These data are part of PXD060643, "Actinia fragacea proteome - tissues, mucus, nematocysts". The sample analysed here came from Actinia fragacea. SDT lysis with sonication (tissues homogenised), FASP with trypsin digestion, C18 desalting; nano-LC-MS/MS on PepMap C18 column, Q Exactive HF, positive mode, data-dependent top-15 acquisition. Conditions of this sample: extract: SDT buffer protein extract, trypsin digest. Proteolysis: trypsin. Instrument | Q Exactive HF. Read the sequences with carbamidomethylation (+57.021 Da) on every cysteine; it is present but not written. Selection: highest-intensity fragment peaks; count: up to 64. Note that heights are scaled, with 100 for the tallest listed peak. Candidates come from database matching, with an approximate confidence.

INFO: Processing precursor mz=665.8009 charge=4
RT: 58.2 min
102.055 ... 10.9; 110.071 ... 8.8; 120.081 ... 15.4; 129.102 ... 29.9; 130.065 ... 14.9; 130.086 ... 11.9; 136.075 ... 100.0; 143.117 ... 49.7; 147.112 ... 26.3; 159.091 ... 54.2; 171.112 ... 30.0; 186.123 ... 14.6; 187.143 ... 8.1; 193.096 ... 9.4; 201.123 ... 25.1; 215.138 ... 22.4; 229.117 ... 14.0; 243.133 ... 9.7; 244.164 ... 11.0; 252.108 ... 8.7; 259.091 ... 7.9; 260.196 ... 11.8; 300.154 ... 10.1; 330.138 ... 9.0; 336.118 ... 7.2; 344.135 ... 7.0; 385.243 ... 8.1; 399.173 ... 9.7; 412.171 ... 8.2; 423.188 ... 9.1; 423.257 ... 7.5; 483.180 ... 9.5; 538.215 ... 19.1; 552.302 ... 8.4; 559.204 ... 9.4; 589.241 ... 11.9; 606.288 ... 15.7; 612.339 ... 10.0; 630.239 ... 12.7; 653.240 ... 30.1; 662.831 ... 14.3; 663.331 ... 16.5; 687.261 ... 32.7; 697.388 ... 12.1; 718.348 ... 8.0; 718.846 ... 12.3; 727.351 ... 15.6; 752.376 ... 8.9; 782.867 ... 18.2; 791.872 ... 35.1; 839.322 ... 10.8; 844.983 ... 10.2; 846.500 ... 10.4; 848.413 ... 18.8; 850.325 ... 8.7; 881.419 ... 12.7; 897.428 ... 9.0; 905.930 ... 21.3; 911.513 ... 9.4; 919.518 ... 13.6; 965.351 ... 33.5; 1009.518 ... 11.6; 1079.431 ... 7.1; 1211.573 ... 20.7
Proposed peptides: {"GGHFCAGYDLEELSDKEAEEYLK": "99%"}
Monoisotopic mass: 2659.1748 Da
Matched intensity: 64%
Bonds covered: 18 of 22
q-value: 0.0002
From protein: Uncharacterized protein LOC116295133 (LOC116295133, A0A6P8I1G1)
Protein positions: 82-104
Order taken from the database: G1-H3, S14-D15, A18-E19
Marked peaks:
- 147.112: y1
- 260.196: y2
- 423.257: y3
- 552.302: y4
- 752.376: y6
- 881.419: y7
- 1009.518: y8
- 1211.573: y10
- 606.288: y10^2+
- 662.831: y11^2+
- 727.351: y12^2+
- 791.872: y13^2+
- 848.413: y14^2+
- 905.930: y15^2+
- 252.108: b3
- 399.173: b4
- 559.204: b5
- 630.239: b6
- 687.261: b7
- 344.135: b7^2+
- 850.325: b8
- 965.351: b9
- 483.180: b9^2+
- 129.102: y1-H2O
- 130.086: y1-NH3
- 663.331: y5-H2O
- 718.348: y12-H2O^2+
- 782.867: y13-H2O^2+
- 201.123: int LS
- 215.138: int LE-CO
- 229.117: int DL
- 243.133: int LE
- 259.091: int EE
- 336.118: int GYD
- 102.055: imm E
- 110.071: imm H
- 120.081: imm F
- 136.075: imm Y
- 718.846: y12-H2O^2+ iso1